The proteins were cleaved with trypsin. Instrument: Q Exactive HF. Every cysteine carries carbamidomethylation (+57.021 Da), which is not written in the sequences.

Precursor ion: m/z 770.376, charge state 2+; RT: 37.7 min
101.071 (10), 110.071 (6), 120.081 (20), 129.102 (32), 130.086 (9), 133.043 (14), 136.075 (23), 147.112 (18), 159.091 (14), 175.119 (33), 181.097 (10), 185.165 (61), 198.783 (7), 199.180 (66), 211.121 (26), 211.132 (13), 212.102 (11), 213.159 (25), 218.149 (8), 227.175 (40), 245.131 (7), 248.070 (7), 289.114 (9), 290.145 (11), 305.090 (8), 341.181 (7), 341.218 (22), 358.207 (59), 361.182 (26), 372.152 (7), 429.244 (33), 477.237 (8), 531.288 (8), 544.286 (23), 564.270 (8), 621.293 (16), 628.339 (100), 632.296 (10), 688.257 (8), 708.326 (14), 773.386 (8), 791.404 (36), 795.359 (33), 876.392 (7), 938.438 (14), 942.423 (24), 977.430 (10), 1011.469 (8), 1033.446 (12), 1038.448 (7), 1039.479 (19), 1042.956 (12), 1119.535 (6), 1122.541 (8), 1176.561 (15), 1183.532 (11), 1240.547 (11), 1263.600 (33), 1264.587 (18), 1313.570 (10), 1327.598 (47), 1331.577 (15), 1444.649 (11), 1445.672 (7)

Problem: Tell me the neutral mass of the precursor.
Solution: 1538.737 Da. Working: subtract the proton mass 1.00728 from the m/z, then multiply by 2.

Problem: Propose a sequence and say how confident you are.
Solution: VLSGGSTM[Oxidation]YPGIADR, 99%

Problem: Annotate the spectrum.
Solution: {"136.075": "imm(Y)", "175.119": "y1", "185.165": "a2", "213.159": "b2", "289.114": "internal-SGGS", "290.145": "y2", "361.182": "y3", "531.288": "y5", "628.339": "y6", "773.386": "y7-H2O", "791.404": "y7", "938.438": "y8", "1039.479": "y9", "1119.535": "y11-CH4SO", "1176.561": "y12-CH4SO", "1183.532": "y11", "1263.600": "y13-CH4SO", "1327.598": "y13"}

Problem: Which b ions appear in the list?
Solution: b2.

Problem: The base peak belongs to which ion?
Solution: m/z 628.339 is y6: the last 6 residues (PGIADR), charge 1+.

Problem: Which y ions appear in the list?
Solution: y1, y2, y3, y5, y6, y7, y8, y9, y11 and y13.

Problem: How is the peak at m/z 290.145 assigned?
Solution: The peak at m/z 290.145 belongs to y2, i.e. the last 2 residues (DR), charge 1+.